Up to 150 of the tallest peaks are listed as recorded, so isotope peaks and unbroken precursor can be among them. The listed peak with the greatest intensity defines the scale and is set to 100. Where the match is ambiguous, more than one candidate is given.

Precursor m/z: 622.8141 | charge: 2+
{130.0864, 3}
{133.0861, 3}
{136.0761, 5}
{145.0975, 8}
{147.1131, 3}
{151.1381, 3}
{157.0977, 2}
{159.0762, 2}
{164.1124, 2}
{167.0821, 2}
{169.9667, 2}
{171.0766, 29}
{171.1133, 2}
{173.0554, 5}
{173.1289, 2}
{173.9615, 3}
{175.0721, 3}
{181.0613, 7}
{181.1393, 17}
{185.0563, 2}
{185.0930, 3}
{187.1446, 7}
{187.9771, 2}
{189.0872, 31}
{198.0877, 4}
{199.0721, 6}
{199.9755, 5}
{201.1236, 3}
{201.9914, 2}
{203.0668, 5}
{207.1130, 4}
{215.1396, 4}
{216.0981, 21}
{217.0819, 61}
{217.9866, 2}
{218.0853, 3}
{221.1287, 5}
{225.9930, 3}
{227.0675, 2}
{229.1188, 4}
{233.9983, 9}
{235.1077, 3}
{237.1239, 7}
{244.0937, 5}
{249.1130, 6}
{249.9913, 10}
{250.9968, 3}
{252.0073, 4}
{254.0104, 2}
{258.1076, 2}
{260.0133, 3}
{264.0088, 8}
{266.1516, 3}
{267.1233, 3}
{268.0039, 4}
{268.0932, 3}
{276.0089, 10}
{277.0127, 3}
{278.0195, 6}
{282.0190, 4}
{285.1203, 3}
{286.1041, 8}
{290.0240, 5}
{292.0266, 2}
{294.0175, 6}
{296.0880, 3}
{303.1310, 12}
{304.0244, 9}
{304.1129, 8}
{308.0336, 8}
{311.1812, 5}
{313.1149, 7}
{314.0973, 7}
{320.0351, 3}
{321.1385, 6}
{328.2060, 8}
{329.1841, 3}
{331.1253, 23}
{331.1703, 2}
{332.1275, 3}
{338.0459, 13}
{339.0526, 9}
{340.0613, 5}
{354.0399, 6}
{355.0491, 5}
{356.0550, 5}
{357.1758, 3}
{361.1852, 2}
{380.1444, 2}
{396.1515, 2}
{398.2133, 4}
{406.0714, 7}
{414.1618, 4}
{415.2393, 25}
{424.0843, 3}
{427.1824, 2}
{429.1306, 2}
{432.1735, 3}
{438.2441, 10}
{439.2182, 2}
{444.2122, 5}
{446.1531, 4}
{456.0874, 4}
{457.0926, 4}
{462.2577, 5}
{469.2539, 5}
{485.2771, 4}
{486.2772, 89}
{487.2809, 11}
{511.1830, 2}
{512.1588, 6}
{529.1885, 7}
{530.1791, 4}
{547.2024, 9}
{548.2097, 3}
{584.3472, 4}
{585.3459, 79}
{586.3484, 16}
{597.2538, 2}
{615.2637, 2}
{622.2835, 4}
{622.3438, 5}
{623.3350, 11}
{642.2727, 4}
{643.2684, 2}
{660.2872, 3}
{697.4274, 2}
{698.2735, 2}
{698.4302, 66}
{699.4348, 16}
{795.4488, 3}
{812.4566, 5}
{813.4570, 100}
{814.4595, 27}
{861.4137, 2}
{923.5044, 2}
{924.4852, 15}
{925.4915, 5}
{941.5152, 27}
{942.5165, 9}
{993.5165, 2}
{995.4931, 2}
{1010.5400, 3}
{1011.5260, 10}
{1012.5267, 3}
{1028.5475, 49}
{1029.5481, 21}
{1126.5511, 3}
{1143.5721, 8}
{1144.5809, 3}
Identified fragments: y1 181.1393, y2 328.2060, y3 415.2393, y4 486.2772, y5 585.3459, y6 698.4302, y7 813.4570, y8 941.5152, y9 1028.5475, y10 1143.5721, b2 217.0819, b3 304.1129, b4 432.1735, b5 547.2024, b6 660.2872, y1-NH3 164.1124, y2-NH3 311.1812, y3-NH3 398.2133, y4-NH3 469.2539, y7-H2O 795.4488, y8-H2O 923.5044, y8-NH3 924.4852, y8-H2O^2 462.2577, y9-H2O 1010.5400, y9-NH3 1011.5260, y10-NH3 1126.5511, b2-H2O 199.0721, b3-H2O 286.1041, b4-H2O 414.1618, b5-H2O 529.1885, b5-NH3 530.1791, b6-H2O 642.2727, a2 189.0872, int(AS) 159.0762, int(VA) 171.1133, int(DS-CO) 175.0721, int(DS-H2O) 185.0563, int(SQ-H2O) 198.0877, int(DL-CO) 201.1236, int(DS) 203.0668, int(SF-CO) 207.1130, int(SQ) 216.0981, int(DL) 229.1188, int(SF) 235.1077, int(QD) 244.0937, int(DSQ-H2O) 313.1149, int(DSQ) 331.1253, int(QDL) 357.1758, int(SQDL) 444.2122, int(DSQD) 446.1531, b2 isotope 218.0853, int(DSQ) isotope 332.1275, y4 isotope 487.2809, b5 isotope 548.2097, y5 isotope 586.3484, y6 isotope 699.4348, y7 isotope 814.4595, y8-NH3 isotope 925.4915, y8 isotope 942.5165, y9-NH3 isotope 1012.5267, y9 isotope 1029.5481, y10 isotope 1144.5809
Shortlist:
* TDSQDLVASFR(+6.02) | 99%
Molecular formula: C46[13C]6H83N15O20 | Calculated monoisotopic mass: 1243.6140 Da | Precursor error: -0.3 ppm | Share of listed intensity explained: 69% | Bond coverage: 10 of 10 | Taxon: Homo sapiens | Residues whose order the peaks leave open: none

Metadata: The sample is from Homo sapiens. The sample: strain: HAP1; material: cells; dose: 5 µM; time: 4 hours; extract: diGly (ubiquitin remnant) peptide enrichment. The proteins underwent trypsin digestion. Measured on Q Exactive Plus (HCD).